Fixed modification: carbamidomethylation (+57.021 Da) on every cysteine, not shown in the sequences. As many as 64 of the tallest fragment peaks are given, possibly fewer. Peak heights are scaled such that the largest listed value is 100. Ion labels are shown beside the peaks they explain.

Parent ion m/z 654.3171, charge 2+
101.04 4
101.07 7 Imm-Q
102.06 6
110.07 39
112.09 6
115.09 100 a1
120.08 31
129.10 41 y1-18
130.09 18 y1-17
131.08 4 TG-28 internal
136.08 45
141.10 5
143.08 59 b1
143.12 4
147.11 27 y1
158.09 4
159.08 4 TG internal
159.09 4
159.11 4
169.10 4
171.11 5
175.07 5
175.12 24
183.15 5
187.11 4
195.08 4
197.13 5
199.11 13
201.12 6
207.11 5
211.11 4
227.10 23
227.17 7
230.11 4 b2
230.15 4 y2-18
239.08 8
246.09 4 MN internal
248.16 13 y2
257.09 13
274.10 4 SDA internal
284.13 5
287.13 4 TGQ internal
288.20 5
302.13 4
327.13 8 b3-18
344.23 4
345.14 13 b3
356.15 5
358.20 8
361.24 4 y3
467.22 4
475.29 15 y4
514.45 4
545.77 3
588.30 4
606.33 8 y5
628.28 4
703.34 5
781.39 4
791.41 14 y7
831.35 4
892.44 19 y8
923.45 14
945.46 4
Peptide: (carb)-VSDATGQMNLTK
Confidence: very high, 99%
Could also be: nothing close
Elemental formula: C52H90N16O21S
Calculated mass: 1306.6187 Da
Bonds covered: 10 of 11
Organism: Homo sapiens
Measured neutral mass: 1306.620 Da

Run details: Taxon: Homo sapiens. Sample details: material: lung tissue; clinical group: adjacent non-tumor lung; method: label-free LC-MS/MS, Q Exactive, basic reversed-phase fractionation; fraction: bRPLC fraction 09. Digestion was done with trypsin. Fragmentation = HCD.